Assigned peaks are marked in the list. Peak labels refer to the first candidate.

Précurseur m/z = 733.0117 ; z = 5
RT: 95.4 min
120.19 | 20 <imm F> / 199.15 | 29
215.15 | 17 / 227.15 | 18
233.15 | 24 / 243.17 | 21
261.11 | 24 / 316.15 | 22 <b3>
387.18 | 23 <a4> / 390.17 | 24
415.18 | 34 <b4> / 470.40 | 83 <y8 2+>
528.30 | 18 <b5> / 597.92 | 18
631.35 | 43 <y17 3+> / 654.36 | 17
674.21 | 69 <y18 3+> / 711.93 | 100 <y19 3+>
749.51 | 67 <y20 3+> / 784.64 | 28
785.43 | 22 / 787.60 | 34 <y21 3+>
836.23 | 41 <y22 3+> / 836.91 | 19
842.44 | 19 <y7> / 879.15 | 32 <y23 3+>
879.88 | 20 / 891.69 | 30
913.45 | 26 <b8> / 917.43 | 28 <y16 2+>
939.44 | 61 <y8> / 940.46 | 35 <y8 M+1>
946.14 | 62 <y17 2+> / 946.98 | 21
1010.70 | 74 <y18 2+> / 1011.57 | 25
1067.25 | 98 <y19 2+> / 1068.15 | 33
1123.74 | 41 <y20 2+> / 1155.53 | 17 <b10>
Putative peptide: LSDVIEQQLEFLILEGTLRPGEKLPPERELAK [99%]
Modifications: none
Chemical formula: C165H274N42O51
Mass error: +2.3 ppm
Share of listed intensity explained: 73%
Bond coverage: 14 of 31
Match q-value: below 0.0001
Measured neutral mass: 3660.022 Da

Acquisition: Digestion: trypsin. Acquisition: HCD on Orbitrap Fusion. Expect fragment mass errors of up to 0.5 m/z.